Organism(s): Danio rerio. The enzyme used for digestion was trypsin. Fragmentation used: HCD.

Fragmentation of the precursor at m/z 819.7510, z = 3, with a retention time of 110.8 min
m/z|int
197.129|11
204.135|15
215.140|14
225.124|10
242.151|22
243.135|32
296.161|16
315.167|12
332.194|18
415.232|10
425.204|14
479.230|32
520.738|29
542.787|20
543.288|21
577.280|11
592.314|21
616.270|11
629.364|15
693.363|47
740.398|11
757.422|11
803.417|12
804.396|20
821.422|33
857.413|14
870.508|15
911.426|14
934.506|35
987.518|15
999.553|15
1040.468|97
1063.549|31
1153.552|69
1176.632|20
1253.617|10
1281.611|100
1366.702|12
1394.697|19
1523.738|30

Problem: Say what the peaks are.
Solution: 204.135: y2; 332.194: y3; 479.230: y4; 592.314: y5; 693.363: y6; 821.422: y7; 934.506: y8; 1063.549: y9; 1176.632: y10; 296.161: b3; 425.204: b4; 911.426: b8; 1040.468: b9; 520.738: b9++; 1153.552: b10; 577.280: b10++; 1281.611: b11; 1394.697: b12; 1523.738: b13; 315.167: y3-NH3; 415.232: y4-CH4SO; 629.364: y6-CH4SO; 757.422: y7-CH4SO; 803.417: y7-H2O; 804.396: y7-NH3; 870.508: y8-CH4SO; 999.553: y9-CH4SO; 1253.617: a11; 1366.702: a12; 197.129: internal-TL-H2O; 215.140: internal-TL; 225.124: internal-LE-H2O; 242.151: internal-LQ; 243.135: internal-LE

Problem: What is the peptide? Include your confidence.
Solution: [Gln->pyro-Glu]-QALESERNELQIELQTLM[Oxidation]QGK
Match confidence: 0.98

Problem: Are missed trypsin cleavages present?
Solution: 1, located after R7.

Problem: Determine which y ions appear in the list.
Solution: y2, y3, y4, y5, y6, y7, y8, y9 and y10.